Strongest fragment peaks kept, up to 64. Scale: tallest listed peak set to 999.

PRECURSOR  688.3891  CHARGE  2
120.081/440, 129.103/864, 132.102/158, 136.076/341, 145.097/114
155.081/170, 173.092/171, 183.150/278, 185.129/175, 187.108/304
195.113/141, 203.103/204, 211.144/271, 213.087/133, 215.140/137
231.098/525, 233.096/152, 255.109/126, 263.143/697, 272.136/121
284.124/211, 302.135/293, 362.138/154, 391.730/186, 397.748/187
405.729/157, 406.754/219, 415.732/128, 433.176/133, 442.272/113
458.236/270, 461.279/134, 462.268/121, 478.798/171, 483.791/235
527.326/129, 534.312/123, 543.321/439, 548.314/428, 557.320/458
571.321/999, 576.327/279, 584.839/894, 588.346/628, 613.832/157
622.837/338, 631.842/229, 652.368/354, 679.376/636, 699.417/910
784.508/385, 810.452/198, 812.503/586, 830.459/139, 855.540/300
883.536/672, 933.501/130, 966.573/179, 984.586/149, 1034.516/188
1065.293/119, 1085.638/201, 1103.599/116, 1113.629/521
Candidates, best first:
- DRSVLKIATEML (strong, 90%)
Explained intensity: 61%
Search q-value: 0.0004
Protein's organism: Trichoplusia ni
Neutral mass: 1374.764 Da
Stretches of unproven order: D1-R2, S3-V4
Peak annotations: y1 = 132.102; internal AT-CO = 145.097; internal AT-H2O = 155.081; internal AT = 173.092; internal IA = 185.129; internal SV = 187.108; internal TE-CO = 203.103; internal TE-H2O = 213.087; internal TE = 231.098; b2-NH3 = 255.109; y2 = 263.143; b2 = 272.136; internal ATE-H2O = 284.124; internal ATE = 302.135; internal TEM = 362.138; b7-H2O(2+) = 397.748; b7(2+) = 406.754; internal ATEM = 433.176; b8(2+) = 442.272; b4 = 458.236; b9-H2O(2+) = 483.791; b10-H2O(2+) = 548.314; b10(2+) = 557.320; b5 = 571.321; b11-H2O(2+) = 613.832; b11(2+) = 622.837; prec-H2O(2+) = 679.376; b6 = 699.417; a7 = 784.508; b7 = 812.503; a8 = 855.540; b8 = 883.536; b9-H2O = 966.573; b9 = 984.586; a10 = 1085.638; b10 = 1113.629

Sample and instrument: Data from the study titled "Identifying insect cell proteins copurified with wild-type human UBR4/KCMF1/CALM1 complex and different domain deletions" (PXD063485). The biological source of the sample is Trichoplusia ni. The sample: strain: High Five cells; material: purified recombinant human UBR4/KCMF1/CALM1 complex with copurified insect proteins; extract: HisTrap affinity and size-exclusion purification. Proteins were subjected to digestion with Asp-N. For these measurements the instrument was Orbitrap Exploris 480 and fragmentation was done by HCD.